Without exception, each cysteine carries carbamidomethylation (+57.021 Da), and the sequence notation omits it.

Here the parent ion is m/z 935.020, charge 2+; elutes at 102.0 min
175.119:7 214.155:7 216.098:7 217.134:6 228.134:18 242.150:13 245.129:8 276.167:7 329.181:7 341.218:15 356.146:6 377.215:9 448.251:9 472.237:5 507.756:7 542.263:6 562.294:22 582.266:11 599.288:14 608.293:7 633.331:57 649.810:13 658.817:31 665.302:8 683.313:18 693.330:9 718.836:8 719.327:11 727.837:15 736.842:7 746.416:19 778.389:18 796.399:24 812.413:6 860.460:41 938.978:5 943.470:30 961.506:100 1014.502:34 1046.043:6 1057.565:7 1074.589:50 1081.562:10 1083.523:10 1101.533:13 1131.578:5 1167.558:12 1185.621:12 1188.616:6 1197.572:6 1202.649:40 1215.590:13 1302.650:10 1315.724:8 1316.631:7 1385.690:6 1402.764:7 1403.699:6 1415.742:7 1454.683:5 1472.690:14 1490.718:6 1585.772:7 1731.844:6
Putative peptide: VQLLLNGGDVLETLQEK - 90%
Modifications: none
Chemical formula: C82H141N21O28
Monoisotopic mass: 1868.0255 Da
Explained intensity: 11%
Bond coverage: 7 of 16
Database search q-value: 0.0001
Protein match: Glutamate--cysteine ligase catalytic subunit (Gclc, P97494)
Protein positions: 65-81
Organism: Mus musculus
Order not fixed by the main ion series: V1-Q2, G8-V10, L11-K17
Peak labels: 228.134 b2 | 341.218 b3 | 860.460 y7 | 1131.578 y10 | 1188.616 y11 | 1302.650 y12 | 1415.742 y13

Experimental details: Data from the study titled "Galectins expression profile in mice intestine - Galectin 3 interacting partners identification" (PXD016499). In terms of species, the sample is from Mus musculus. Sample conditions: strain: C57BL/6; material: jejunum enterocytes. Protease used: trypsin. The experiment used HCD for fragmentation.